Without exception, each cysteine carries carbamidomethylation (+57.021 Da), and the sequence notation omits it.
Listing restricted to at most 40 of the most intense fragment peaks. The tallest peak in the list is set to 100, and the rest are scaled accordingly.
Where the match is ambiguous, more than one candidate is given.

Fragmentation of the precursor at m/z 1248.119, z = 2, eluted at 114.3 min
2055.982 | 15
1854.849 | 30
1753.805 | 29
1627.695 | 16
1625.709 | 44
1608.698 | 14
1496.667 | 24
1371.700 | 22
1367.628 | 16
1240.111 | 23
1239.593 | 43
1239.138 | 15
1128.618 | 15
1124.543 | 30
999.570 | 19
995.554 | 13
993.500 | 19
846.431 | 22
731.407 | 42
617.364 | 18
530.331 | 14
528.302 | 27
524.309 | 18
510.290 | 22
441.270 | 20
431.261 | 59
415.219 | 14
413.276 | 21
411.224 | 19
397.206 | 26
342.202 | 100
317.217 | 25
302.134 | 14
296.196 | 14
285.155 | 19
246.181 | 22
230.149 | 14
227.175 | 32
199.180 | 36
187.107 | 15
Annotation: y2 +VK = 246.181; y3 +A = 317.217; y4 +N = 431.261; y5 +V = 530.331; y6 +S = 617.364; y7 +N = 731.407; y8 +D = 846.431; y9 +F = 993.500; y10 +M = 1124.543; y12 +QD = 1367.628; y13 +E = 1496.667; y14 +E = 1625.709; y15 +K = 1753.805; y16 +T = 1854.849; b2 +II = 227.175; b3 +D = 342.202; b4 +V = 441.270; b5 +S = 528.302; b9 = 999.570; b10 +E = 1128.618; b12 +QD = 1371.700; b5-H2O = 510.290; a2 = 199.180; a4 = 413.276; internal VS = 187.107; internal TK = 230.149; internal VNA = 285.155; internal DVS = 302.134; internal IDVS = 415.219
ID: IIDVSLTKEEQDMFDNSVNAVK, near certain, 99%
PTMs: none
Calculated monoisotopic mass: 2494.2261 Da
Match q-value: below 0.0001
Precursor neutral mass: 2494.223 Da

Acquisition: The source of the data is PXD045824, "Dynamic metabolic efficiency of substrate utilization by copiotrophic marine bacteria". The study's record names Alteromonas macleodii and Ruegeria pomeroyi DSS-3. Sample details: strain: DSS-3; material: cells; medium: acetate. The proteins had been digested by trypsin. Acquisition instrument: Orbitrap Fusion.